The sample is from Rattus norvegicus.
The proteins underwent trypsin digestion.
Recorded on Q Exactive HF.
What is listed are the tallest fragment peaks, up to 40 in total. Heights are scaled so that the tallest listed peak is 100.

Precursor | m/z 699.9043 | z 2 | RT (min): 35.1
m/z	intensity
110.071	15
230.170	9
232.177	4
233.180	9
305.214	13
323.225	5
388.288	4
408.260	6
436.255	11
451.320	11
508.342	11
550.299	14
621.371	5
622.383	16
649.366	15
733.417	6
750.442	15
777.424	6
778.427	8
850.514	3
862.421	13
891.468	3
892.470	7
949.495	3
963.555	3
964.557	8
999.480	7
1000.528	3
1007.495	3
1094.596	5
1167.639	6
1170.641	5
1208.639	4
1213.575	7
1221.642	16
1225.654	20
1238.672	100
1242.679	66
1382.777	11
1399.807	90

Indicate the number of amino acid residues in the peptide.
Its length is 7 residues.

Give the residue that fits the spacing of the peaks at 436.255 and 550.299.
The two peaks differ by 114.044; this matches asparagine (N), residue mass 114.043.

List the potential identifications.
{"(tmtpro)-MNVQNGK(tmtpro)": "99%"}

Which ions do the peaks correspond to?
m/z 622.38: y3
m/z 649.37: b3
m/z 750.44: y4
m/z 550.30: b2
m/z 305.21: whole tag
m/z 451.32: y1
m/z 508.34: y2
m/z 436.26: b1
m/z 777.42: b4
m/z 408.26: a1
m/z 733.42: y4-17
m/z 621.37: a3
m/z 891.47: b5
m/z 963.56: y6

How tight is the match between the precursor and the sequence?
Against the calculated m/z of 699.9046, the error is -0.4 ppm.